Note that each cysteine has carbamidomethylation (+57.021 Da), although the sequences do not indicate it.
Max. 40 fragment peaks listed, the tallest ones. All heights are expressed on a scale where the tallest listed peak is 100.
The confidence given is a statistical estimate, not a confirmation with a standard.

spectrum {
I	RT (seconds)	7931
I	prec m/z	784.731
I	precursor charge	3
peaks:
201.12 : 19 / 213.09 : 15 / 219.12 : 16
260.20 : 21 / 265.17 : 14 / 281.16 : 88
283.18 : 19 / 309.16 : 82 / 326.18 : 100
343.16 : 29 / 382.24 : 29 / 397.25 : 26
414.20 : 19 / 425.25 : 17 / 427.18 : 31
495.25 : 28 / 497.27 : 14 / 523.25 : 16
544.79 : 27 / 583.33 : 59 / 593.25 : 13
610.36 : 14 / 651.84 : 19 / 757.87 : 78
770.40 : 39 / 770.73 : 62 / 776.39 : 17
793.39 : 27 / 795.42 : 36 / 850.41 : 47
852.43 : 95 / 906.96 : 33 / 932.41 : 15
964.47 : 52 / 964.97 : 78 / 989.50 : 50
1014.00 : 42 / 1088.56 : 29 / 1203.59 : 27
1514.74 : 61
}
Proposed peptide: (carb)-GPKVDINAPDVDVHGPDWHLK (98%)
Formula: C105H158N30O32
Explained intensity: 76%
Source protein: Neuroblast differentiation-associated protein AHNAK (AHNAK, Q09666)
Protein positions: 3581-3601
Species: Homo sapiens
Observed mass: 2351.171 Da
Order not fixed by the main ion series: G1-K3, P9-D10, P16-D17, L20-K21
Assigned peaks:
int(PD)	213.09
y2+	260.20
b3-NH3+	309.16
b3+	326.18
int(DIN)	343.16
y3+	397.25
int(DINA)	414.20
b4+	425.25
int(PDVD)	427.18
y8++	495.25
b5-NH3+	523.25
y9++	544.79
y4+	583.33
y11++	651.84
y13++	757.87
y14++	793.39
y6+	795.42
y15++	850.41
y7+	852.43
y16++	906.96
y17++	964.47
y17++ M+1	964.97
y8+	989.50
y18++	1014.00
y9+	1088.56
y10+	1203.59
y13+	1514.74

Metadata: The sample was prepared from Homo sapiens. Recorded for this sample: strain: LoVo. The protease here was trypsin. The fragmentation method was HCD.